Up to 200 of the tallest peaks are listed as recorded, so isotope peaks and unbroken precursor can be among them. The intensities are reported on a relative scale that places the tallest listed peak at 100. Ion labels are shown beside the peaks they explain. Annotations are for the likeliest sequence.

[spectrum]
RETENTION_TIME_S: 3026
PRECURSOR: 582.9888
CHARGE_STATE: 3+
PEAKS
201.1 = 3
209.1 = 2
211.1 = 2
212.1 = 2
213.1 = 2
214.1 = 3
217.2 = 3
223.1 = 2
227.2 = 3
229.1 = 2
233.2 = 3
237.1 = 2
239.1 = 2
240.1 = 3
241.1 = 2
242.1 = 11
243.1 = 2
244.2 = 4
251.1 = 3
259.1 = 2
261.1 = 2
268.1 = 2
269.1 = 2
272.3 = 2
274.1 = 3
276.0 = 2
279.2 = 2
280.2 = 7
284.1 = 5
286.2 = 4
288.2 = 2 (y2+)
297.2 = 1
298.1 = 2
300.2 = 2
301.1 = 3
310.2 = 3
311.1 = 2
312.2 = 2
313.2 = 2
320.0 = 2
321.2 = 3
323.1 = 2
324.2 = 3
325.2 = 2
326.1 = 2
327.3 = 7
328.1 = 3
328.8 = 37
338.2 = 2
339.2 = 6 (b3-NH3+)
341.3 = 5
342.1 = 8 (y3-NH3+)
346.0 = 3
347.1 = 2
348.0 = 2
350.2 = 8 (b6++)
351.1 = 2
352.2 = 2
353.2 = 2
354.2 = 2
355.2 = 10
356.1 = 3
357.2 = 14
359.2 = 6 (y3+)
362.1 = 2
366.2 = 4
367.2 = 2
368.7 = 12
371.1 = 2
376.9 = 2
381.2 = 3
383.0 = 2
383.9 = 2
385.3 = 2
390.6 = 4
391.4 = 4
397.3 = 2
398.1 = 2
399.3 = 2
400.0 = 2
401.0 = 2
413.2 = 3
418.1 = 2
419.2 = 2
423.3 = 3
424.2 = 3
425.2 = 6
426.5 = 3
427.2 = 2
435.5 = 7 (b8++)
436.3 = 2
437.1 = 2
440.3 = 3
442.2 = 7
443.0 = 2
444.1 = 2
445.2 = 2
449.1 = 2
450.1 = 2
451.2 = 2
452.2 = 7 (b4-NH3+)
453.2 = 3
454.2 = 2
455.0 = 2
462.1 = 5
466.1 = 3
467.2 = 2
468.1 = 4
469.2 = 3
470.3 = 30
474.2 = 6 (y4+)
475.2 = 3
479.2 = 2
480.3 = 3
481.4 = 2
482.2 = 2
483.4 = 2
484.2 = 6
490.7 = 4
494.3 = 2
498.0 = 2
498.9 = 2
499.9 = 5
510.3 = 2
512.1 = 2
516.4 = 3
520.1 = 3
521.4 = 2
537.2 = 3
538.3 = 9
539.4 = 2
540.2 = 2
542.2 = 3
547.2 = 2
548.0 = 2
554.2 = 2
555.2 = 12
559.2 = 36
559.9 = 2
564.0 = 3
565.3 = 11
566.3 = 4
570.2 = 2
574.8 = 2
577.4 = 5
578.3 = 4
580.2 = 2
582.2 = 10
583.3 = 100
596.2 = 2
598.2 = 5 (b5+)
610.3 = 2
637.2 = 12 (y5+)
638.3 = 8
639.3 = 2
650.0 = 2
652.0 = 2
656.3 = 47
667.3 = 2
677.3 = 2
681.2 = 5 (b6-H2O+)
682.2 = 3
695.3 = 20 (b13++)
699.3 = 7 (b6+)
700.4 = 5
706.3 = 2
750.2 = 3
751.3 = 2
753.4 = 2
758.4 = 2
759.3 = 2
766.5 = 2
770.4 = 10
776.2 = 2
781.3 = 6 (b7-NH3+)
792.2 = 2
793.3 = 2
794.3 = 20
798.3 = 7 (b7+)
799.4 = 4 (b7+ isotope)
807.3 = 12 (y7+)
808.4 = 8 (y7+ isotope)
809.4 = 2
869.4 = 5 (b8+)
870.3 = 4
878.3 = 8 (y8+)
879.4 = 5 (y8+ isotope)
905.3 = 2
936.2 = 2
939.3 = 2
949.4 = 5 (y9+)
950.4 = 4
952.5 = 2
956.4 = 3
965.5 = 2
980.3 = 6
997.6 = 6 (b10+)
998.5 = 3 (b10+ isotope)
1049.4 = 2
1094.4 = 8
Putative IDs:
1) RAQLETVAAGLYDALR	confident, 99%
Chemical formula: C76H127N23O24 | Monoisotopic mass: 1745.9424 Da | Error: +1.2 ppm | Share of listed intensity explained: 17% | Backbone bonds with an ion: 10 of 15 | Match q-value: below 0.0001 | Precursor neutral mass: 1745.945 Da | Order not shown by the fragments: R1-E5, L15-R16

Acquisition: The biological source of the sample is Bacillus subtilis subsp. subtilis NCIB 3610 = ATCC 6051 = DSM 10. Experimental condition: strain: NCIB 3610; material: pellicle biofilm cells; time: 32 h. Proteolysis was carried out with trypsin. The method of fragmentation was HCD. Fragment masses are of low resolution, good to about 0.5 m/z.